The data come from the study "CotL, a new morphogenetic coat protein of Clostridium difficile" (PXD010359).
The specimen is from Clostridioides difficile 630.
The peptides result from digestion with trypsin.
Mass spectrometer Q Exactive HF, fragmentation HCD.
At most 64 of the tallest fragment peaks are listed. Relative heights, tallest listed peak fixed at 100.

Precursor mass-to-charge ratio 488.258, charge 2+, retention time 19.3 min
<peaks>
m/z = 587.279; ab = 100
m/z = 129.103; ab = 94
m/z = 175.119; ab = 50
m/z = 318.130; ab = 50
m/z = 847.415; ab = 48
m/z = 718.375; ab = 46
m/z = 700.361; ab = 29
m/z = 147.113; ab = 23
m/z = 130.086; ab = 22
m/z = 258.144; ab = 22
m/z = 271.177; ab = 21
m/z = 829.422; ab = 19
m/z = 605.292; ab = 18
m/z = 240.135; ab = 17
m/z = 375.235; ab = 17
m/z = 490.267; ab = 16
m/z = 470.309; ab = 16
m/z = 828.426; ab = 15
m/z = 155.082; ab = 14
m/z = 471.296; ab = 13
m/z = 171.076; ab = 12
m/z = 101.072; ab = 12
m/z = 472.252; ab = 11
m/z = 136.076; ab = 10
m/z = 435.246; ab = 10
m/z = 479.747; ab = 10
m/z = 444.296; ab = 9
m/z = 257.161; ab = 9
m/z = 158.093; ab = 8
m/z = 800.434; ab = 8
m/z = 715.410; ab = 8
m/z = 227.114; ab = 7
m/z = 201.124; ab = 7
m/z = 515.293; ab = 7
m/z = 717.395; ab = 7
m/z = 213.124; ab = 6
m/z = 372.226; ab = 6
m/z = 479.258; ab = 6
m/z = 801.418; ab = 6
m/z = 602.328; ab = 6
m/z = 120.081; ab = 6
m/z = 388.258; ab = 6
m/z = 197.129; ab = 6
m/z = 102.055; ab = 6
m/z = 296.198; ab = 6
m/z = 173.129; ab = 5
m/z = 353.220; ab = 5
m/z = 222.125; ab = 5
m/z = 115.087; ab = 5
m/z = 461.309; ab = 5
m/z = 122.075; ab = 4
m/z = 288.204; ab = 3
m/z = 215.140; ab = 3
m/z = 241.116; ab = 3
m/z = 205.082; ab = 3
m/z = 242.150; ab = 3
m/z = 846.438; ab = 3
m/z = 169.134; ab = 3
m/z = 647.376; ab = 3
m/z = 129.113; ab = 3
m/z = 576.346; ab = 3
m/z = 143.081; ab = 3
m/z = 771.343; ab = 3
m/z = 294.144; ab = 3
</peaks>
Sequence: KEIDDSIR
Confidence: confident
Calculated mass: 974.5033 Da
Matched intensity: 50%
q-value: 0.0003
Species: Clostridioides difficile
Measured neutral mass: 974.501 Da
Ion assignments: 175.119 is y1; 288.204 is y2; 375.235 is y3; 490.267 is y4; 605.292 is y5; 718.375 is y6; 847.415 is y7; 258.144 is b2; 158.093 is y1-NH3; 271.177 is y2-NH3; 472.252 is y4-H2O; 587.279 is y5-H2O; 294.144 is y5-H2O 2+; 700.361 is y6-H2O; 240.135 is b2-H2O; 241.116 is b2-NH3; 353.220 is b3-H2O; 479.258 is precursor-H2O 2+; 479.747 is precursor-NH3 2+; 173.129 is internal SI-CO; 201.124 is internal SI; 102.055 is imm. E; 129.113 is imm. R